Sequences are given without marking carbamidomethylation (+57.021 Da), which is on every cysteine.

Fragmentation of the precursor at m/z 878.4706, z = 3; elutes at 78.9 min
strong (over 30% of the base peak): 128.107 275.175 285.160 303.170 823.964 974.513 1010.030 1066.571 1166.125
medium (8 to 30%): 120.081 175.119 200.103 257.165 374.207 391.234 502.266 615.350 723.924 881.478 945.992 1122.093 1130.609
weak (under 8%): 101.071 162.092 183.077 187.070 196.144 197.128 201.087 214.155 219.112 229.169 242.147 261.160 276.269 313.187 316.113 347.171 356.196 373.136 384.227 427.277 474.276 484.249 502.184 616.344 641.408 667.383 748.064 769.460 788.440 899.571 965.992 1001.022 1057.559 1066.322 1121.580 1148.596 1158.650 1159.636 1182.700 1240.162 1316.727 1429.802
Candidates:
  [+42.0106]-LFAQLAGEDAEISAFELQTILRR: 80%
  something else: 20%
Matched peaks: y1 +R = 175.119, y7 = 899.571, y11 2+ = 667.383, y12 2+ +I = 723.924, y13 2+ +E = 788.440, y14 2+ +A = 823.964, y15 2+ +D = 881.478, y16 2+ +E = 945.992, y17 2+ +G = 974.513, y18 2+ +A = 1010.030, y19 2+ +L = 1066.571, y20 2+ +Q = 1130.609, y21 2+ +A = 1166.125, b2 +[+42.0106]-LF = 303.170, b3 +A = 374.207, b4 +Q = 502.266, b5 +L = 615.350, y3-NH3 = 427.277, y5-NH3 = 641.408, y6-NH3 = 769.460, y11-NH3 = 1316.727, y17-NH3 2+ = 965.992, y18-H2O 2+ = 1001.022, y19-H2O 2+ = 1057.559, y20-NH3 2+ = 1122.093, b2-H2O = 285.160, b3-H2O = 356.196, a1 = 128.107, a2 = 275.175, int. AE-H2O = 183.077, int. GE = 187.070, int. AQ = 200.103, int. AE = 201.087, int. FA = 219.112, int. AQL = 313.187, int. EDA = 316.113, int. FAQ = 347.171, int. AGED = 373.136, int. AQLA = 384.227, imm Q = 101.071, imm F = 120.081

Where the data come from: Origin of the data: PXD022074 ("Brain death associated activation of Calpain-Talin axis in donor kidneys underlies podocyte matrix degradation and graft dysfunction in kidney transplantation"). The sample is from Homo sapiens. Experimental condition: run type: fraction series; material: kidney cortex biopsy, pooled; fraction: gel slice 10. The digest was prepared with trypsin. The experiment used Q Exactive HF as its mass spectrometer.